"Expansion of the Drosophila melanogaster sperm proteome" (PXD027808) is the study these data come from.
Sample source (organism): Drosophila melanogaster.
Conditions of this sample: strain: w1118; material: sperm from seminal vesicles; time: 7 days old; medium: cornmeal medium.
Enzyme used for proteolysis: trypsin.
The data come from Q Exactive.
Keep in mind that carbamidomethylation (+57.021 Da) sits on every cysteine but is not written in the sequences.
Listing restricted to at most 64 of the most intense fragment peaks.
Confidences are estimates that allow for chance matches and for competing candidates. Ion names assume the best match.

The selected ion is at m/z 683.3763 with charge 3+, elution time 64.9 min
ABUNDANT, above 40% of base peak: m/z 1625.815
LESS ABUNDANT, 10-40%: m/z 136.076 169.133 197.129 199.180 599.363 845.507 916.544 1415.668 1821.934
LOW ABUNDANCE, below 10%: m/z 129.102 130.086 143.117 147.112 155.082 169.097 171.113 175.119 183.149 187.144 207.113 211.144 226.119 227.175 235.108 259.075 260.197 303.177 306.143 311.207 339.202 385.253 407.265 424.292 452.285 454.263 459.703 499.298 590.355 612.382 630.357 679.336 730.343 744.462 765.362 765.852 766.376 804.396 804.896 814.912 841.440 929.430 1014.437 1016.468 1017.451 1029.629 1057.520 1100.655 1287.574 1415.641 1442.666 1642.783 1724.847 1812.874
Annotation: {"internal PV-CO": 169.133, "y1+": 175.119, "internal IP-CO": 183.149, "internal PV": 197.129, "a2+": 199.180, "internal IP": 211.144, "b2+": 227.175, "y3+": 385.253, "internal IPVP": 407.265, "internal PIKD": 454.263, "y4+": 499.298, "y5+": 612.382, "y14-H2O++": 804.396, "y14-NH3++": 804.896, "y7+": 841.440, "y9+": 1057.520, "y11+": 1287.574, "y12+": 1415.668, "y14+": 1625.815, "y16+": 1821.934}
Peptide: IIPVPIKDDTDNDINPIR
Reliability: 0.90
Modified residues: none; Formula: C90H150N24O30; Theoretical neutral mass: 2047.0950 Da; Precursor mass error: +5.9 ppm; Cleavages seen: 10 of 17; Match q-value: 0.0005
Probably co-isolated: EM[+15.9949]QGQLNTLSYSFDAAQK, 3+, precursor 682.98. Ions: y1+ 147.112, y6+ 679.336, y7+ 766.376, y8+ 929.430, y9+ 1016.468